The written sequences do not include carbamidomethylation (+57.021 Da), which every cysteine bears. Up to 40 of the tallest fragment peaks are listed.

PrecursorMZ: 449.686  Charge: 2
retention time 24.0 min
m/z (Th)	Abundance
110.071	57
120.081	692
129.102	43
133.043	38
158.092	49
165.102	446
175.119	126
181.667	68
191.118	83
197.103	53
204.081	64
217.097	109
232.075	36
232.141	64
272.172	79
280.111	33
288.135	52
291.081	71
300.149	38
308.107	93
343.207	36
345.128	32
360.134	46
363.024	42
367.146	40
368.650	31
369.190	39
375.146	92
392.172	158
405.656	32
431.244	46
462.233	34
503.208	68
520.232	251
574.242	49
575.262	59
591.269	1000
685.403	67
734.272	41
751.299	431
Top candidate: FCAQCGR (prob. 0.99)
Elemental formula: C35H55N13O11S2 | Monoisotopic mass: 897.3585 Da | Bond coverage: 6 of 6 | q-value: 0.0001 | Source protein: Biotin synthase auxiliary protein (bsaP, P9WLT7) | Protein's organism: Mycobacterium tuberculosis
What each peak is:
591.269  y(5)
120.081  imm F
751.299  y(6)
520.232  y(4)
392.172  y(3)
175.119  y(1)
308.107  b(2)
375.146  y(3)-NH3
503.208  y(4)-NH3
232.141  y(2)
204.081  int CA-CO
158.092  y(1)-NH3
574.242  y(5)-NH3
360.134  int CAQ
734.272  y(6)-NH3
133.043  imm C(cam)
232.075  int CA
280.111  a(2)

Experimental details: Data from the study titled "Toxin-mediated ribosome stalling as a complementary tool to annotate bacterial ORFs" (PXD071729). Origin (species): Mycobacterium tuberculosis H37Rv. The protein sample was treated with trypsin for digestion. The peptides were measured on Orbitrap Eclipse.